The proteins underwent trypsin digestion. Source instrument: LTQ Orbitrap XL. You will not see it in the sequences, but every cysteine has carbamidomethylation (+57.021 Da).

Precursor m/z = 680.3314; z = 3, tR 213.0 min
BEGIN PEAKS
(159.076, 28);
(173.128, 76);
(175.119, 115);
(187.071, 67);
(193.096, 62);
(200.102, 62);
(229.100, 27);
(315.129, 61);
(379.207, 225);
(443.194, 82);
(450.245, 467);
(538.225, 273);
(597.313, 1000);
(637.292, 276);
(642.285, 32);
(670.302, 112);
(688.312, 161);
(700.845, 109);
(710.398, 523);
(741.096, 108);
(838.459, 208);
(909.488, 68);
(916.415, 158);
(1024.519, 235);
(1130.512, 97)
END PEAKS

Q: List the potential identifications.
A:
1. LGTSAEEPMVDAQLFAGFR, probability 99%

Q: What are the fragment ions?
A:
175.12 → y1
379.21 → y3
450.25 → y4
597.31 → y5
710.40 → y6
838.46 → y7
909.49 → y8
1024.52 → y9
688.31 → b7
916.42 → b9
1130.51 → b11
670.30 → b7-H2O
159.08 → int GT
187.07 → int DA
200.10 → int AQ
229.10 → int PM
315.13 → int DAQ
443.19 → int PMVD